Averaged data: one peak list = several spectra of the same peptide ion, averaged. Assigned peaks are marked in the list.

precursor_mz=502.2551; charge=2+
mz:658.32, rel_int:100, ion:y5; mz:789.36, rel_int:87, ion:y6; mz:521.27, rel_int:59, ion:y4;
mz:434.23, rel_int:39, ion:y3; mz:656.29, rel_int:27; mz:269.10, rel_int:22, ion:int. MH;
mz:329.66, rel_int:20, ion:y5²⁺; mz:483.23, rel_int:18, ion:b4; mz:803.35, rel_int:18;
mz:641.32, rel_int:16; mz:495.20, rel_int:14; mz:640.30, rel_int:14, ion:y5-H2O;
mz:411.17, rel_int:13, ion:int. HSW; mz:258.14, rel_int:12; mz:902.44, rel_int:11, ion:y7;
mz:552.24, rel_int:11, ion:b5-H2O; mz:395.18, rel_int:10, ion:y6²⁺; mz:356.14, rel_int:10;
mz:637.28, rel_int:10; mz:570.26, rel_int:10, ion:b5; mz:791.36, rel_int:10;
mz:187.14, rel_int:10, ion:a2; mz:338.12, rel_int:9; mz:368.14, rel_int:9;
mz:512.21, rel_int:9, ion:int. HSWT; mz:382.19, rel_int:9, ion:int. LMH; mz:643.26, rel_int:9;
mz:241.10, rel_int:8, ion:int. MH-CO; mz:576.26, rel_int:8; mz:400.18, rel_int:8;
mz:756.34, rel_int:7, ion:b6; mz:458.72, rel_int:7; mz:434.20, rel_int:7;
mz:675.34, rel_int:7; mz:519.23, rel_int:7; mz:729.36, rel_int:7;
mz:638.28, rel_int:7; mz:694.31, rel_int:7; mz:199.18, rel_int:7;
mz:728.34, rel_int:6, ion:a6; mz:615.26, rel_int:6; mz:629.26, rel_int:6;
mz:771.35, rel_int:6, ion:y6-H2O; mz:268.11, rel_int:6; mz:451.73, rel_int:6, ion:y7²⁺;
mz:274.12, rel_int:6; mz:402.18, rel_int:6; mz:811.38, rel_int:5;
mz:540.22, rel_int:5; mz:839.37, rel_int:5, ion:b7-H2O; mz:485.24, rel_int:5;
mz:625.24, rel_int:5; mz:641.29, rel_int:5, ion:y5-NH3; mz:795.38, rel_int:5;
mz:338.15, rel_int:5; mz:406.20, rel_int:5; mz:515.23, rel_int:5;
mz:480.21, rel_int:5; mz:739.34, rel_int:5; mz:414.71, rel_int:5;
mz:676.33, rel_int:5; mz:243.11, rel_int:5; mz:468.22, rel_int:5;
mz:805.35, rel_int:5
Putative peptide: TLMHSWTK
How sure: very high, 99%
Other candidates: n/a
PTMs: none; Chemical formula: C45H70N12O12S; Calculated monoisotopic mass: 1002.4957 Da; Bonds covered: 6 of 7; Stretches of unproven order: T7-K8

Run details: Species: Zea mays. Tandem mass spectra were obtained by CID.